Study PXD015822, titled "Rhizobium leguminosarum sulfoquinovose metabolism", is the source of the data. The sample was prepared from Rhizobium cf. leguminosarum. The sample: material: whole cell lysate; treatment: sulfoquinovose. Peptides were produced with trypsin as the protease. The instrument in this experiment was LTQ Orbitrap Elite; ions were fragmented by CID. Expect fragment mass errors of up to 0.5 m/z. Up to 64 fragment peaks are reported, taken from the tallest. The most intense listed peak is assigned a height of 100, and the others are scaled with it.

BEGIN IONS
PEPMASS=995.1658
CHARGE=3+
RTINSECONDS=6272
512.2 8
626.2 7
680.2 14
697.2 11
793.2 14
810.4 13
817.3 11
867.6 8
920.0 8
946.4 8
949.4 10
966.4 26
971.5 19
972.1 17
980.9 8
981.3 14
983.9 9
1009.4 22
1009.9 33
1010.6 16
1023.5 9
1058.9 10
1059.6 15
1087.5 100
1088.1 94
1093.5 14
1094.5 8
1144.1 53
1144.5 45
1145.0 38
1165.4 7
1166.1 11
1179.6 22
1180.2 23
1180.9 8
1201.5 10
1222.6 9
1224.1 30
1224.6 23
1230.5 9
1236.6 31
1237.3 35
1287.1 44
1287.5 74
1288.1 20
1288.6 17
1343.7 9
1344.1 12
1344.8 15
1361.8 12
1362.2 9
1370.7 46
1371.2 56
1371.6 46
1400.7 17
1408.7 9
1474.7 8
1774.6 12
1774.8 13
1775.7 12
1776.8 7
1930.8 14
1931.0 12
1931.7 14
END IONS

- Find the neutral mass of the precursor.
  2982.476 Da, from (m/z − 1.00728) × 3.

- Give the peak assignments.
  b5 (512.2); b6 (626.2); b7-17 (680.2); b7 (697.2); b8 (810.4); y7 (817.3); b9 (867.6); y8 (946.4); b10-17 (949.4); b10 (966.4); y17(2+) (981.3); y18(2+) (1009.9); b11 (1023.5); y19(2+) (1058.9); y20(2+) (1087.5); y9 (1093.5); y9 isotope (1094.5); y21(2+) (1144.1); b12-18 (1165.4); y22(2+) (1179.6); y10 (1230.5); y23(2+) (1236.6); y24(2+) (1287.1); y11 (1287.5); y25(2+) (1344.1); b26-18(2+) (1361.8); b26(2+) (1371.2); y12 (1400.7)

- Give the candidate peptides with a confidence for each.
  {"APEITNALGVGC(+57.02)SIEAIGHFEPITFDPK": "99%"}